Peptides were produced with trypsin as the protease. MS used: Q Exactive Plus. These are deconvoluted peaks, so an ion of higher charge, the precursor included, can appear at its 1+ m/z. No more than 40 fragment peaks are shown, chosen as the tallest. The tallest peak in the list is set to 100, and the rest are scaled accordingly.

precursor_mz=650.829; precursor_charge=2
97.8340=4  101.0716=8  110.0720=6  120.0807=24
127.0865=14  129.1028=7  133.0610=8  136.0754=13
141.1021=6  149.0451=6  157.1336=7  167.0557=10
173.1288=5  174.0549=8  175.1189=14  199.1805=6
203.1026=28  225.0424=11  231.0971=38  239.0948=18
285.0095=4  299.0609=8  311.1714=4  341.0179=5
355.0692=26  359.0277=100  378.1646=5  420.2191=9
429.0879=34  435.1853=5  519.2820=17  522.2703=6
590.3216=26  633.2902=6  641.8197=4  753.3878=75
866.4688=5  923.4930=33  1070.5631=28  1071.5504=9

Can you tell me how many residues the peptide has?
A total of 12 residues.

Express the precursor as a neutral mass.
Neutral mass = 2 × (m/z − 1.00728) = 1299.643 Da.

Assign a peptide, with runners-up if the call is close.
TEFGIYAVSTGR
Reliability: 99%

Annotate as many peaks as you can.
[(175.1189, "y1"), (420.2191, "y4"), (519.2820, "y5"), (590.3216, "y6"), (753.3878, "y7"), (866.4688, "y8"), (923.4930, "y9"), (1070.5631, "y10"), (231.0971, "b2"), (378.1646, "b3"), (435.1853, "b4"), (203.1026, "a2"), (641.8197, "parent-H2O++"), (120.0807, "immonium F"), (136.0754, "immonium Y")]

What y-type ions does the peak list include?
y1, y4, y5, y6, y7, y8, y9 and y10.

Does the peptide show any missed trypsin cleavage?
No site was missed.